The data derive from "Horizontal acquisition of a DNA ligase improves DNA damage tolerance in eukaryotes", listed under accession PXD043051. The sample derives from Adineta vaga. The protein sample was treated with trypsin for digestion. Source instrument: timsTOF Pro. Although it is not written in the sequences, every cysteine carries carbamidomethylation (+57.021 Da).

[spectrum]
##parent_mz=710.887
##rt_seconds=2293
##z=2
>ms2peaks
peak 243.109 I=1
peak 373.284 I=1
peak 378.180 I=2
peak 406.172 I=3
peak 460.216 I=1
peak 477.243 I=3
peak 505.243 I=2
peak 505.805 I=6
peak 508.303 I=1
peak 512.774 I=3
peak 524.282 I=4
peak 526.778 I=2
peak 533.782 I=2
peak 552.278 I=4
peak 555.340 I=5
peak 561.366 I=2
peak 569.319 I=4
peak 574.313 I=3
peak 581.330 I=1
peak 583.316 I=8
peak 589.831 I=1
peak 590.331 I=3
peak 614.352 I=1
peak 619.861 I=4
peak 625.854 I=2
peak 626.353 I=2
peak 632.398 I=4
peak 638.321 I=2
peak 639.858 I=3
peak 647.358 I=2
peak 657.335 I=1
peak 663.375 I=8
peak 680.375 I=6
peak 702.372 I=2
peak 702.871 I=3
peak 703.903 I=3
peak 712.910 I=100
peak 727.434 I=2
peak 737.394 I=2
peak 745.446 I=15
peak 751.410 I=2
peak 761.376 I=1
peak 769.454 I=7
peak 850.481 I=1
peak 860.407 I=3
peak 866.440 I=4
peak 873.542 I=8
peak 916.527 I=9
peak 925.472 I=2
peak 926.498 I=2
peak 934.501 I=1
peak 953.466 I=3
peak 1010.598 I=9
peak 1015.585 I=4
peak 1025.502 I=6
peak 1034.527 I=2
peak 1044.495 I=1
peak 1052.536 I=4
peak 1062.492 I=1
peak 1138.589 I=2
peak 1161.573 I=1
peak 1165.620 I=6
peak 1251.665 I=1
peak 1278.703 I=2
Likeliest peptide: AGNYVFHATTVLK, probability 90%
Calculated monoisotopic mass: 1419.7510 Da | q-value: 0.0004 | Precursor neutral mass: 1419.759 Da
Peak annotations:
- b3, 243.109
- a4, 378.180
- b4, 406.172
- a5, 477.243
- b5, 505.243
- y9 2+, 508.303
- y5, 561.366
- y10 2+, 589.831
- y6, 632.398
- prec-NH3 2+, 702.372
- prec-NH3 2+ isotope, 702.871
- y7, 769.454
- b8, 860.407
- y8, 916.527
- y9, 1015.585
- b10-H2O, 1044.495
- b10, 1062.492
- b11, 1161.573
Probably co-isolated: AVLIGDEVHVAGNK, charge 2, m/z 711.39; its peaks: b9 934.501, y10 1025.502, y11 1138.589, y12 1251.665